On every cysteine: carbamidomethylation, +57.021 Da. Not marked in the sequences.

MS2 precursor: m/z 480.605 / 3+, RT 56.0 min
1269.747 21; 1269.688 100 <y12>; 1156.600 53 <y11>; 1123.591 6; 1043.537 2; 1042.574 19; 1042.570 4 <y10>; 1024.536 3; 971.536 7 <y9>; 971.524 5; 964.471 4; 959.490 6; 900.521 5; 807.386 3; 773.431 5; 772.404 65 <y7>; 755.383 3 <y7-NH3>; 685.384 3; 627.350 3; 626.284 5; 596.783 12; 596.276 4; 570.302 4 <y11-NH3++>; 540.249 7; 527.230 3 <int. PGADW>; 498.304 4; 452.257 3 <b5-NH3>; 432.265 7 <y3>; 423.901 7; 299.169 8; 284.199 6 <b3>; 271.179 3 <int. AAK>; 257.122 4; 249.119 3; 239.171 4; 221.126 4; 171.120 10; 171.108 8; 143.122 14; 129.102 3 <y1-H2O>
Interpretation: AVLNAAKPGADWVK (confidence 0.90)
Formula: C66H106N18O18
Monoisotopic mass: 1438.7932 Da
Protein: Xaa-Pro dipeptidase (D915_003212, A0A4E0RIJ6)
Residues: 330-343
Observed mass: 1438.793 Da
Order taken from the database: A1-V2, A6-K7, P8-D11, W12-K14

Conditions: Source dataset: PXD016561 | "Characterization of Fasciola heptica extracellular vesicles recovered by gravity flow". Species: Fasciola hepatica. Extracellular vesicles from 5 h adult worm excretory-secretory culture, concentrated by gravity flow dialysis (1000 kDa) and 0.2 µm filtered; in-solution trypsin digestion, C18 stage tip, nanoLC-ESI-MS/MS on Orbitrap Fusion, Mascot/Scaffold search. Sample details: material: extracellular vesicles from excretory-secretory products; time: adult stage, 5 h culture; extract: gravity flow dialysis isolation. Digestion of the proteins employed trypsin.